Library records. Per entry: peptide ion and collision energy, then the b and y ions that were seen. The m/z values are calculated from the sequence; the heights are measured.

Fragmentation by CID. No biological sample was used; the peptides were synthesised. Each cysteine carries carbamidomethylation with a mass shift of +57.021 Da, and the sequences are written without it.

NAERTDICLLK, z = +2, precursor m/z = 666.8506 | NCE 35
260.197 17 y(2)
315.130 2 b(3)
344.156 1 b(6)^2
373.281 12 y(3)
381.215 1 y(6)^2
400.698 2 b(7)^2
471.231 5 b(4)
480.714 26 b(8)^2
509.789 28 y(8)^2
533.312 20 y(4)
537.256 22 b(9)^2
572.279 3 b(5)
574.311 6 y(9)^2
593.798 3 b(10)^2
609.829 5 y(10)^2
646.396 86 y(5)
687.306 100 b(6)
761.423 6 y(6)
800.390 30 b(7)
862.470 9 y(7)
960.420 41 b(8)
1018.571 3 y(8)
1073.504 88 b(9)
1147.614 2 y(9)
1186.589 79 b(10)

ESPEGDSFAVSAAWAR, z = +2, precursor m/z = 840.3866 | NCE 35
246.156 1 y(2)
314.135 1 b(3)
416.227 1 y(8)^2
432.235 11 y(3)
443.177 1 b(4)
500.199 1 b(5)
503.272 11 y(4)
533.277 1 y(10)^2
574.310 11 y(5)
615.226 4 b(6)
619.302 1 y(12)^2
661.342 59 y(6)
683.823 1 y(13)^2
702.258 2 b(7)
732.349 100 y(14)^2
760.410 20 y(7)
775.865 2 y(15)^2
831.447 28 y(8)
849.326 1 b(8)
920.363 6 b(9)
978.516 12 y(9)
1019.432 17 b(10)
1065.548 16 y(10)
1106.464 3 b(11)
1177.501 3 b(12)
1180.575 5 y(11)
1237.596 13 y(12)
1248.538 4 b(13)
1366.639 1 y(13)
1434.617 3 b(14)
1463.691 1 y(14)
1505.654 2 b(15)

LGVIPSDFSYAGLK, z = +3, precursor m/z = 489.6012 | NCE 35
147.113 3 y(1)
159.113 2 y(3)^2
171.113 13 b(2)
260.197 17 y(2)
270.181 36 b(3)
276.163 6 y(5)^2
317.218 6 y(3)
383.265 64 b(4)
388.255 11 y(4)
393.213 9 y(7)^2
450.727 5 y(8)^2
480.318 100 b(5)
494.243 1 y(9)^2
542.769 85 y(10)^2
551.319 7 y(5)
567.350 7 b(6)
599.311 29 y(11)^2
638.351 12 y(6)
648.845 9 y(12)^2
677.356 14 y(13)^2
682.377 14 b(7)
785.419 5 y(7)
829.445 2 b(8)
900.446 1 y(8)
916.477 1 b(9)
987.478 1 y(9)
1084.531 2 y(10)
1207.599 1 b(12)

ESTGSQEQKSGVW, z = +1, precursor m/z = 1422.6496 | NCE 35
448.219 1 y(4)
576.314 8 y(5)
590.242 1 b(6)
704.373 7 y(6)
719.284 3 b(7)
833.415 4 y(7)
847.343 10 b(8)
961.474 1 y(8)
975.438 10 b(9)
1048.506 3 y(9)
1062.470 12 b(10)
1105.527 8 y(10)
1119.491 12 b(11)
1206.575 9 y(11)
1218.560 100 b(12)
1293.607 13 y(12)

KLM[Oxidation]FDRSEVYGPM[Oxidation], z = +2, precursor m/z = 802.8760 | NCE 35
242.186 1 b(2)
263.106 21 y(2)
320.127 30 y(3)
389.222 2 b(3)
404.213 2 b(6)^2
447.729 5 b(7)^2
477.721 3 y(8)^2
483.191 29 y(4)
512.250 2 b(8)^2
535.235 4 y(9)^2
536.290 4 b(4)
561.784 9 b(9)^2
582.259 8 y(5)
643.316 14 b(10)^2
651.317 23 b(5)
671.827 19 b(11)^2
682.286 7 y(11)^2
711.302 19 y(6)
720.353 100 b(12)^2
807.418 2 b(6)
894.450 6 b(7)
954.435 26 y(8)
1023.493 18 b(8)
1069.462 8 y(9)
1122.561 58 b(9)
1216.530 9 y(10)
1285.625 44 b(10)
1342.646 27 b(11)
1363.566 6 y(11)
1439.699 5 b(12)
1476.650 7 y(12)

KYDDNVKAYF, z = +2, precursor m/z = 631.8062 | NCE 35
292.166 5 b(2)
314.179 1 y(5)^2
329.150 34 y(2)
368.169 1 b(6)^2
371.200 1 y(6)^2
400.187 4 y(3)
407.193 12 b(3)
432.217 2 b(7)^2
467.735 17 b(8)^2
486.227 1 y(8)^2
522.219 32 b(4)
528.282 23 y(4)
549.267 100 b(9)^2
567.759 1 y(9)^2
636.262 1 b(5)
735.331 41 b(6)
741.393 25 y(6)
856.420 11 y(7)
863.426 54 b(7)
934.463 33 b(8)
971.447 20 y(8)
1097.526 4 b(9)
1134.510 35 y(9)

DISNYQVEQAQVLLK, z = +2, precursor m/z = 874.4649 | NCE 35
260.197 6 y(2)
316.150 2 b(3)
373.281 29 y(3)
400.255 1 y(7)^2
430.193 3 b(4)
464.777 1 y(8)^2
472.349 25 y(4)
514.311 1 y(9)^2
578.340 1 y(10)^2
593.257 34 b(5)
600.408 24 y(5)
659.872 10 y(11)^2
671.445 26 y(6)
716.893 4 y(12)^2
721.315 18 b(6)
760.409 54 y(13)^2
799.504 32 y(7)
816.951 2 y(14)^2
820.384 38 b(7)
928.546 100 y(8)
949.426 11 b(8)
1027.615 52 y(9)
1077.485 8 b(9)
1148.522 21 b(10)
1155.673 55 y(10)
1276.580 18 b(11)
1318.737 25 y(11)
1375.649 36 b(12)
1432.779 4 y(12)
1488.733 17 b(13)
1519.812 4 y(13)
1601.817 22 b(14)

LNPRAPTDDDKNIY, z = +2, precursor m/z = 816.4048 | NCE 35
228.134 1 b(2)
295.165 1 y(2)
325.187 1 b(3)
375.716 1 b(7)^2
409.208 2 y(3)
433.230 1 b(8)^2
481.288 8 b(4)
490.743 1 b(9)^2
492.219 1 y(8)^2
537.303 7 y(4)
540.746 1 y(9)^2
548.257 1 b(10)^2
552.325 14 b(5)
612.304 60 b(11)^2
649.378 1 b(6)
652.330 15 y(5)
654.315 2 y(11)^2
669.326 61 b(12)^2
702.841 64 y(12)^2
725.868 100 b(13)^2
750.426 14 b(7)
759.863 4 y(13)^2
767.357 15 y(6)
865.453 34 b(8)
882.384 4 y(7)
980.480 28 b(9)
983.432 1 y(8)
1080.484 8 y(9)
1095.506 19 b(10)
1151.521 4 y(10)
1223.601 26 b(11)
1307.623 1 y(11)
1337.644 1 b(12)
1404.675 6 y(12)
1450.729 1 b(13)

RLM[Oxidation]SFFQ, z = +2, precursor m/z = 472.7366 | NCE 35
147.076 21 y(1)
270.192 2 b(2)
294.145 40 y(2)
326.168 3 b(5)^2
399.702 11 b(6)^2
417.228 14 b(3)
441.213 6 y(3)
504.260 4 b(4)
528.245 9 y(4)
651.328 52 b(5)
675.281 2 y(5)
788.365 1 y(6)
798.397 100 b(6)

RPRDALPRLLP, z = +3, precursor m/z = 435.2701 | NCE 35
205.635 11 b(3)^2
229.155 5 y(2)
254.161 15 b(2)
263.148 100 b(4)^2
298.200 12 y(5)^2
298.667 12 b(5)^2
342.239 3 y(3)
355.209 17 b(6)^2
390.261 6 y(7)^2
410.262 6 b(3)
481.786 3 b(8)^2
498.340 3 y(4)
525.825 11 y(9)^2
538.328 4 b(9)^2
574.351 37 y(10)^2
594.870 14 b(10)^2
595.393 38 y(5)
596.326 8 b(5)
708.477 3 y(6)
709.410 1 b(6)
779.514 37 y(7)
894.541 3 y(8)
1147.695 1 y(10)

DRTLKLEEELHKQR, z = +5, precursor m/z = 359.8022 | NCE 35
136.571 1 b(2)^2
144.429 1 y(3)^3
152.092 1 y(2)^2
175.119 33 y(1)
187.095 5 b(3)^2
190.115 2 y(4)^3
205.459 1 b(5)^3
216.140 6 y(3)^2
227.810 34 y(5)^3
243.154 6 b(6)^3
270.824 17 y(6)^3
272.135 25 b(2)
284.669 37 y(4)^2
286.168 6 b(7)^3
303.178 9 y(2)
307.685 12 b(5)^2
313.838 13 y(7)^3
329.182 16 b(8)^3
341.211 100 y(5)^2
356.853 1 y(8)^3
364.227 9 b(6)^2
372.196 8 b(9)^3
373.183 29 b(3)
394.547 20 y(9)^3
405.733 58 y(6)^2
409.891 11 b(10)^3
428.748 31 b(7)^2
431.272 60 y(3)
437.246 22 y(10)^3
455.577 16 b(11)^3
470.254 19 y(7)^2
486.267 17 b(4)
493.269 19 b(8)^2
498.275 2 b(12)^3
508.623 12 y(12)^3
534.775 2 y(8)^2
540.962 2 b(13)^3
557.791 13 b(9)^2
568.331 2 y(4)
591.317 3 y(9)^2
614.333 4 b(10)^2
614.362 4 b(5)
655.365 1 y(10)^2
681.415 1 y(5)
682.862 1 b(11)^2
727.446 1 b(6)
762.431 1 y(12)^2
840.481 1 y(13)^2
856.489 1 b(7)
985.531 1 b(8)